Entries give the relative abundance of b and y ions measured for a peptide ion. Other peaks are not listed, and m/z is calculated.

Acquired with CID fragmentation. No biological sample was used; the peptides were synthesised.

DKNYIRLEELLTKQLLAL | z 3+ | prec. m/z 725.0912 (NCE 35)
986.07 [1000] b16 2+,
1021.59 [608] b17 2+,
694.38 [370] b11 2+,
965.57 [353] y16 2+,
929.53 [343] b15 2+,
744.91 [208] b12 2+,
637.84 [157] b10 2+,
786.51 [149] y7,
827.02 [116] y14 2+,
908.55 [115] y15 2+,
685.46 [87] y6,
899.59 [85] y8,
872.98 [83] b14 2+,
581.30 [64] b9 2+,
1012.68 [56] y9,
634.32 [52] b5,
808.95 [36] b13 2+,
516.78 [35] b8 2+,
770.48 [28] y13 2+,
1032.55 [27] b8,
1274.67 [26] b10,
557.37 [25] y5,
790.42 [22] b6,
1387.76 [20] b11,
903.50 [19] b7,
316.22 [19] y3,
1161.59 [18] b9,
1141.72 [16] y10,
521.24 [15] b4,
244.13 [13] b2,
358.17 [11] b3,
429.31 [10] y4,
571.36 [10] y10 2+,
395.71 [9] b6 2+,
452.26 [8] b7 2+,
1488.81 [5] b12,
450.30 [5] y8 2+,
343.23 [5] y6 2+,
1029.62 [3] y17 2+,
203.14 [3] y2,
261.12 [3] b4 2+,
1270.76 [3] y11,
317.66 [1] b5 2+,
1616.90 [1] b13,
1383.85 [1] y12

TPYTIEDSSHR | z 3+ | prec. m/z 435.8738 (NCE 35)
554.26 [1000] y9 2+,
602.78 [447] y10 2+,
472.73 [181] y8 2+,
243.62 [179] y4 2+,
422.20 [175] y7 2+,
301.14 [138] y5 2+,
601.27 [117] y5,
399.21 [99] y3,
199.11 [97] b2,
486.24 [90] y4,
820.37 [66] b7,
312.18 [64] y2,
730.31 [57] y6,
365.66 [54] y6 2+,
576.30 [53] b5,
705.35 [48] b6,
463.22 [43] b4,
362.17 [39] b3,
175.12 [38] y1,
200.11 [27] y3 2+,
156.59 [19] y2 2+,
843.40 [18] y7,
566.25 [17] b10 2+,
944.44 [7] y8,
907.40 [4] b8,
994.44 [1] b9

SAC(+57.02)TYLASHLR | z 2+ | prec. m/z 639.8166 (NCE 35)
583.22 [1000] b5,
583.33 [1000] y5,
560.78 [939] y9 2+,
696.30 [843] b6,
696.42 [843] y6,
512.29 [708] y4,
859.48 [549] y7,
960.53 [506] y8,
425.26 [255] y3,
1104.51 [139] b10,
288.20 [125] y2,
596.30 [111] y10 2+,
1120.56 [80] y9,
767.34 [78] b7,
991.43 [76] b9,
319.11 [74] b3,
552.76 [36] b10 2+,
420.15 [33] b4,
480.77 [32] y8 2+,
854.37 [27] b8,
430.24 [21] y7 2+,
1191.59 [4] y10,
496.22 [3] b9 2+

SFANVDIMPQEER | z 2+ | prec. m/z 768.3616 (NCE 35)
658.32 [1000] y5,
789.36 [790] y6,
1017.47 [759] y8,
878.41 [350] b8,
747.37 [283] b7,
519.26 [200] b5,
902.44 [185] y7,
651.31 [112] y11 2+,
1116.54 [107] y9,
634.28 [85] b6,
420.19 [48] b4,
1230.58 [47] y10,
561.26 [34] y4,
1232.56 [30] b11,
433.20 [29] y3,
304.16 [28] y2,
615.79 [27] y10 2+,
975.46 [26] b9,
1361.60 [24] b12,
1301.62 [19] y11,
1103.52 [19] b10,
306.14 [17] b3,
558.77 [16] y9 2+,
235.11 [13] b2,
509.24 [8] y8 2+,
451.72 [2] y7 2+,
395.18 [1] y6 2+

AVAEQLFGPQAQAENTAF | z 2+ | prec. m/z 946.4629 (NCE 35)
1133.52 [1000] y11,
759.40 [728] b7,
1280.59 [247] y12,
816.43 [217] b8,
1240.63 [208] b12,
612.34 [158] b6,
1311.67 [142] b13,
1076.50 [137] y10,
1041.54 [128] b10,
780.35 [118] y7,
1112.57 [108] b11,
851.39 [96] y8,
1440.71 [96] b14,
652.29 [88] y6,
1521.73 [64] y14,
499.25 [63] b5,
1554.75 [55] b15,
581.26 [43] y5,
371.19 [40] b4,
1393.67 [38] y13,
1655.80 [35] b16,
452.21 [27] y4,
338.17 [25] y3,
1650.78 [17] y15,
1726.84 [8] b17

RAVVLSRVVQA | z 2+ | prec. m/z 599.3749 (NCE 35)
554.85 [1000] b10 2+,
1041.64 [885] y10,
970.60 [653] y9,
391.75 [576] b7 2+,
539.37 [458] b5,
490.82 [429] b9 2+,
871.54 [388] y8,
772.47 [286] y7,
426.28 [204] b4,
441.29 [196] b8 2+,
659.38 [184] y6,
228.15 [148] b2,
626.40 [139] b6,
572.35 [120] y5,
327.21 [97] b3,
218.11 [89] y2,
313.70 [57] b6 2+,
782.50 [54] b7,
317.18 [45] y3,
980.64 [33] b9,
881.57 [32] b8,
521.32 [30] y10 2+,
485.81 [28] y9 2+,
270.19 [14] b5 2+,
1108.69 [8] b10,
416.25 [8] y4,
330.20 [7] y6 2+,
436.27 [4] y8 2+,
286.68 [3] y5 2+

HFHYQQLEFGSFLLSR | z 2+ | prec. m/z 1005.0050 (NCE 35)
862.94 [1000] y14 2+,
936.48 [253] y15 2+,
926.51 [250] y8,
1587.82 [241] y13,
1424.75 [212] y12,
1055.55 [194] y9,
1724.88 [169] y14,
1168.64 [153] y10,
1296.69 [140] y11,
779.44 [137] y7,
954.46 [115] b7,
1083.50 [109] b8,
841.37 [82] b6,
1230.57 [69] b9,
713.32 [54] b5,
722.42 [41] y6,
585.26 [37] b4,
635.39 [37] y5,
874.43 [32] b14 2+,
1634.78 [29] b13,
488.32 [28] y4,
1747.86 [25] b14,
917.95 [23] b15 2+,
1287.59 [19] b10,
285.13 [18] b2,
1521.69 [17] b12,
1834.89 [17] b15,
422.19 [17] b3,
375.24 [17] y3,
794.41 [16] y13 2+,
761.35 [15] b12 2+,
1374.62 [10] b11,
644.30 [8] b10 2+,
1871.94 [6] y15,
712.88 [5] y12 2+,
528.28 [4] y9 2+,
542.25 [2] b8 2+

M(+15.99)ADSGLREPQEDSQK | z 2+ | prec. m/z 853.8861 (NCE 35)
687.34 [1000] y12 2+,
1345.57 [287] b12,
831.38 [268] y7,
362.20 [206] y3,
876.39 [177] b8,
744.85 [133] y13 2+,
1230.54 [130] b11,
477.23 [112] y4,
1101.50 [76] b10,
747.35 [74] b7,
606.27 [51] y5,
960.43 [49] y8,
1560.66 [49] b14,
1116.53 [44] y9,
1432.60 [43] b13,
780.83 [38] b14 2+,
1373.67 [28] y12,
716.80 [25] b13 2+,
673.29 [23] b12 2+,
1286.63 [20] y11,
615.77 [20] b11 2+,
643.82 [18] y11 2+,
478.16 [17] b5,
591.24 [15] b6,
1229.61 [13] y10,
1488.69 [9] y13,
275.17 [9] y2,
734.33 [8] y6,
334.11 [8] b3,
973.44 [7] b9,
558.77 [6] y9 2+,
421.14 [6] b4,
1559.73 [4] y14,
487.22 [2] b9 2+,
374.18 [2] b7 2+,
438.70 [2] b8 2+,
480.72 [1] y8 2+,
416.20 [1] y7 2+

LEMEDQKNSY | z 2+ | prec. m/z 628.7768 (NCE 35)
1014.42 [1000] y8,
538.24 [951] b9 2+,
243.13 [722] b2,
507.71 [529] y8 2+,
754.34 [521] y6,
883.38 [396] y7,
1075.47 [324] b9,
988.44 [318] b8,
511.25 [305] y4,
503.22 [243] b4,
746.30 [229] b6,
269.11 [215] y2,
618.24 [213] b5,
874.40 [202] b7,
639.31 [187] y5,
374.17 [131] b3,
494.72 [104] b8 2+,
182.08 [65] y1,
572.23 [63] y9 2+,
383.16 [61] y3,
1143.46 [36] y9,
320.16 [19] y5 2+,
442.19 [9] y7 2+

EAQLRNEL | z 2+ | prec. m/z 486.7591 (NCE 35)
531.29 [1000] y4,
644.37 [562] y5,
421.21 [500] b7 2+,
386.72 [368] y6 2+,
772.43 [194] y6,
375.19 [185] y3,
329.15 [116] b3,
598.33 [115] b5,
442.23 [112] b4,
841.42 [110] b7,
261.14 [67] y2,
712.37 [60] b6,
201.09 [57] b2,
843.47 [26] y7,
266.15 [2] y4 2+

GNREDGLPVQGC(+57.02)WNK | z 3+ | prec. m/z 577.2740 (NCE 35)
494.74 [1000] y8 2+,
742.35 [687] b7,
533.77 [424] b10 2+,
792.35 [345] y6,
792.35 [345] b14 2+,
469.74 [285] b9 2+,
664.29 [269] y5,
642.29 [159] b12 2+,
371.68 [137] b7 2+,
988.47 [122] y8,
396.68 [94] y6 2+,
420.20 [86] b8 2+,
607.27 [71] y4,
938.47 [60] b9,
735.33 [57] b13 2+,
562.28 [41] b11 2+,
891.41 [37] y7,
572.24 [34] b5,
551.28 [34] y9 2+,
447.24 [33] y3,
446.21 [31] y7 2+,
629.26 [25] b6,
304.14 [23] y4 2+,
457.22 [23] b4,
261.16 [21] y2,
328.17 [20] b3,
286.62 [17] b5 2+,
779.88 [16] y13 2+,
315.14 [12] b6 2+,
637.30 [9] y11 2+,
839.40 [6] b8,
836.90 [5] y14 2+,
1066.53 [5] b10,
1158.57 [4] y10,
229.11 [3] b4 2+,
172.07 [2] b2

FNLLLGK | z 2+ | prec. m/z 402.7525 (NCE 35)
543.39 [1000] y5,
262.12 [600] b2,
430.30 [363] y4,
317.22 [315] y3,
204.13 [230] y2,
375.20 [225] b3,
657.43 [205] y6,
488.29 [91] b4,
601.37 [86] b5,
658.39 [73] b6,
147.11 [23] y1,
329.22 [4] y6 2+,
272.20 [3] y5 2+

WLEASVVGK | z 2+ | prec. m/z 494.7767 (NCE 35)
689.38 [1000] y7,
300.17 [269] b2,
560.34 [183] y6,
802.47 [91] y8,
429.21 [69] b3,
204.13 [63] y2,
489.30 [52] y5,
303.20 [42] y3,
402.27 [29] y4,
785.42 [18] b7,
686.35 [6] b6,
587.28 [5] b5,
401.74 [4] y8 2+,
500.25 [4] b4,
147.11 [3] y1,
842.44 [2] b8,
345.20 [1] y7 2+,
245.16 [1] y5 2+